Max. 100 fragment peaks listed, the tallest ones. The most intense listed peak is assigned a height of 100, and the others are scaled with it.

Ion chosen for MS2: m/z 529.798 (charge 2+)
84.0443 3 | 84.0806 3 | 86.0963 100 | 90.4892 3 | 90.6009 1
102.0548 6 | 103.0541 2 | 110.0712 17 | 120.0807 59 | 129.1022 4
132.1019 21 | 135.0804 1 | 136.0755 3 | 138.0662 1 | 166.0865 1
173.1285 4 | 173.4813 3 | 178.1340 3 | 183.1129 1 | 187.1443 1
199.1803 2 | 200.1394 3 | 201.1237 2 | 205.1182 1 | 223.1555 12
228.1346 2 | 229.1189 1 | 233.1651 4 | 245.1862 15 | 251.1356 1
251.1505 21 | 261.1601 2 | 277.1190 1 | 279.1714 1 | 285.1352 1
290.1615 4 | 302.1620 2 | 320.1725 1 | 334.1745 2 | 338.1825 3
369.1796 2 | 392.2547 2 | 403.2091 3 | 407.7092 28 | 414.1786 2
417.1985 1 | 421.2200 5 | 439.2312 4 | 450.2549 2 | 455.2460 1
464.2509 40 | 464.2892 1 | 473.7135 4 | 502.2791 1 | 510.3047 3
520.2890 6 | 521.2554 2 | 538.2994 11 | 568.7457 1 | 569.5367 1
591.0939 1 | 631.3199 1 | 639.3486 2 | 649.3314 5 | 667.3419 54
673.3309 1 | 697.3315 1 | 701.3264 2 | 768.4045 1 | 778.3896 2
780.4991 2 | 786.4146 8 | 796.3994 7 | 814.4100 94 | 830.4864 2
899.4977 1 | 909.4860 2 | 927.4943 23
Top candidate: HLSTVEFLL
Estimated confidence: secure, 99%
Molecular formula: C50H79N11O14
Calculated mass: 1057.5808 Da
Intensity explained: 88%
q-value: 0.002
From protein: Protein TANC1 (TANC1, Q9C0D5)
Protein positions: 1157-1165
Protein's organism: Homo sapiens
Measured neutral mass: 1057.581 Da
Order taken from the database: H1-L2
What each peak is: 84.0443 [imm E-H2O], 86.0963 [imm L/I], 102.0548 [imm E], 110.0712 [imm H], 120.0807 [imm F], 132.1019 [y1], 173.1285 [int(LS-CO)], 183.1129 [int(LS-H2O)], 201.1237 [int(LS)], 223.1555 [a2], 229.1189 [int(VE)], 233.1651 [int(FL-CO)], 245.1862 [y2], 251.1505 [b2], 261.1601 [int(FL)], 277.1190 [int(EF)], 320.1725 [b3-H2O], 334.1745 [b6++], 338.1825 [b3], 392.2547 [y3], 407.7092 [b7++], 417.1985 [int(STVE)], 421.2200 [b4-H2O], 439.2312 [b4], 455.2460 [b8-H2O++], 464.2509 [b8++], 510.3047 [a5], 520.2890 [b5-H2O], 538.2994 [b5], 639.3486 [a6], 649.3314 [b6-H2O], 667.3419 [b6], 786.4146 [a7], 796.3994 [b7-H2O], 814.4100 [b7], 899.4977 [a8], 909.4860 [b8-H2O], 927.4943 [b8]

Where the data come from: Biological source: Homo sapiens. Sample details: run type: fraction series; strain: SK-N-MC expressing HLA-A*02:01; material: cells; health: Ewing sarcoma; treatment: interferon gamma; dose: 100 IU/mL; time: 24 h; extract: HLA class I peptides (bb7.2 immunoprecipitation); fraction: 5. Peptides analyzed as is, no protease digest. The spectra come from Orbitrap Fusion, and fragmentation was by HCD.